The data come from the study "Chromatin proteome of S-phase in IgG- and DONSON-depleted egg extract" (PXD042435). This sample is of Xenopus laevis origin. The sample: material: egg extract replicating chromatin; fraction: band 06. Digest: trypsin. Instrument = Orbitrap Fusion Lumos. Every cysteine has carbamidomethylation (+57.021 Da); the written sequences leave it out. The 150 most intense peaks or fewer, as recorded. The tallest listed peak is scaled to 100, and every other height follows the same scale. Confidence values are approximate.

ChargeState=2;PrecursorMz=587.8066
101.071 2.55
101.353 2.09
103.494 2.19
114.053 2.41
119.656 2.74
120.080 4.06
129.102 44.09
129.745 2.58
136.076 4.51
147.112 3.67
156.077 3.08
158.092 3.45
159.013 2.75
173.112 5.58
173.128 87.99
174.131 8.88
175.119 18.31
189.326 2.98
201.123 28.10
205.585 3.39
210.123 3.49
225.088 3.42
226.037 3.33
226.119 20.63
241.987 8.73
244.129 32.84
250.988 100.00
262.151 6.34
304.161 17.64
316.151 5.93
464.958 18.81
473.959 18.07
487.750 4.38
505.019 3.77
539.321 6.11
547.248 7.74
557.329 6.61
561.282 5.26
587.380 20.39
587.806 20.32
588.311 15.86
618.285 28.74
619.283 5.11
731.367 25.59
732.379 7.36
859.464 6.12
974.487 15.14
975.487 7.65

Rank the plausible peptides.
SIDKLANEER
How sure: firm, 99%

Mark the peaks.
  175.119 y1
  304.161 y2
  547.248 y4
  618.285 y5
  731.367 y6
  859.464 y7
  974.487 y8
  487.750 y8^2+
  201.123 b2
  316.151 b3
  557.329 b5
  158.092 y1-17
  539.321 b5-18
  173.128 a2
  587.806 prec^2+
  244.129 internal-DK
  174.131 a2 13C
  588.311 prec^2+ 13C
  619.283 y5 13C
  975.487 y8 13C

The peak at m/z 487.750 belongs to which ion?
At m/z 487.750 the ion is y8^2+, which denotes the last 8 residues (DKLANEER), charge 2+.

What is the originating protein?
Nuclear pore complex protein Nup133 (XELAEV_18018579mg, A0A974DD84), residues 806 to 815.

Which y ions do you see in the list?
y1, y2, y4, y5, y6, y7 and y8.